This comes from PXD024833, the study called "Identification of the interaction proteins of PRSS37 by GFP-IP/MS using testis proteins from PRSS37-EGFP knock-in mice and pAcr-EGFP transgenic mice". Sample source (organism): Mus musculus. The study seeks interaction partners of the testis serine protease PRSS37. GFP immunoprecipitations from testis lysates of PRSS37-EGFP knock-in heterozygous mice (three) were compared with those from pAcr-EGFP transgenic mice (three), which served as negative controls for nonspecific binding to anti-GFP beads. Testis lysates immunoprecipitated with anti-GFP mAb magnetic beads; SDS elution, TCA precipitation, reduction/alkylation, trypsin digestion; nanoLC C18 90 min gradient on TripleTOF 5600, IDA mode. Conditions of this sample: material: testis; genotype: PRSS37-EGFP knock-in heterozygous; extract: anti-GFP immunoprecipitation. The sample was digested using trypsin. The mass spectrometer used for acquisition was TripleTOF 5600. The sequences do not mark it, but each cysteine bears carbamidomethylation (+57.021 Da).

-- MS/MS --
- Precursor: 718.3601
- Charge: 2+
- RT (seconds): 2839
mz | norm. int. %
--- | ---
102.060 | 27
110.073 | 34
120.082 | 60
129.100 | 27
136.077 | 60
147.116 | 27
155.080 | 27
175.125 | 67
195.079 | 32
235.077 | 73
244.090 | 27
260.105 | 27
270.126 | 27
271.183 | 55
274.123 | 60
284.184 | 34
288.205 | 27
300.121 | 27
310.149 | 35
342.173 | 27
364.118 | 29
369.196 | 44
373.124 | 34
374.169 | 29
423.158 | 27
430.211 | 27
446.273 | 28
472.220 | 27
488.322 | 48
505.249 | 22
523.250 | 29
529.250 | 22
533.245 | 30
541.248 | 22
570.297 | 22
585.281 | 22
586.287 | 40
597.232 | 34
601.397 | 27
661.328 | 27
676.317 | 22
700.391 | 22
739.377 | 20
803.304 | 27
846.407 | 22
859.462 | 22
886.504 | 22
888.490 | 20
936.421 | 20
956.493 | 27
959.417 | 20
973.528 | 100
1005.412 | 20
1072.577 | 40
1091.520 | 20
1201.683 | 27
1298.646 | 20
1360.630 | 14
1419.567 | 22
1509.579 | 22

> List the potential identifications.
M(+15.99)SEVNEELSLIR
Estimated probability: 0.99

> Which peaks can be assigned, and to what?
235.077 is b2 | 288.205 is y2 | 300.121 is b3-CH4SO | 364.118 is b3 | 488.322 is y4 | 601.397 is y5 | 956.493 is y8-NH3 | 973.528 is y8